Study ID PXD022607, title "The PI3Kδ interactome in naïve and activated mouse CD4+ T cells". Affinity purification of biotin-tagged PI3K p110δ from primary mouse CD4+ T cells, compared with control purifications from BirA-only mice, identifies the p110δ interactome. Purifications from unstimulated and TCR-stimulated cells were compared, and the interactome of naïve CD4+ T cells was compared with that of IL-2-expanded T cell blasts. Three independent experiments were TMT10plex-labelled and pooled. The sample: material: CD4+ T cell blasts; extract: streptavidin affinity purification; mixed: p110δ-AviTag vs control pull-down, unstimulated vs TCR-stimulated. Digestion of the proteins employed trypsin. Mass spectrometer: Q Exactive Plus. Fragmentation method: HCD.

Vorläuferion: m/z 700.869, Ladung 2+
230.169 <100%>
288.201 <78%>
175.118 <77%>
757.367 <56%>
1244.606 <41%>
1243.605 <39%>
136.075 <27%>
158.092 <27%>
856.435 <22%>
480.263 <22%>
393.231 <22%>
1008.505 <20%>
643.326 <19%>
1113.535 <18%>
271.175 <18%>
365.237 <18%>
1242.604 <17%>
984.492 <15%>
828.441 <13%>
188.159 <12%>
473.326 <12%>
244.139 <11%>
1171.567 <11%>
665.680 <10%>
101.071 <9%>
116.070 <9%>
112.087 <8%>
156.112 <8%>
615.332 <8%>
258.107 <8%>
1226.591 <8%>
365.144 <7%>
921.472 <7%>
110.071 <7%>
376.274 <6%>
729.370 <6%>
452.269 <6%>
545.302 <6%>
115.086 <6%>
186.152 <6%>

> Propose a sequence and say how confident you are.
* [TMT6plex]-YSYNVQELR, 99%

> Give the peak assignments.
101.071 = imm Q; 112.087 = imm R-NH3; 136.075 = imm Y; 158.092 = y1-NH3; 175.118 = y1; 230.169 = tag ion; 258.107 = internal QE; 271.175 = y2-NH3; 288.201 = y2; 365.144 = internal SYN; 365.237 = a1; 393.231 = b1; 452.269 = a2; 480.263 = b2; 545.302 = y4; 615.332 = a3; 643.326 = b3; 729.370 = a4; 757.367 = b4; 828.441 = a5; 856.435 = b5; 921.472 = y7; 984.492 = b6; 1008.505 = y8; 1113.535 = b7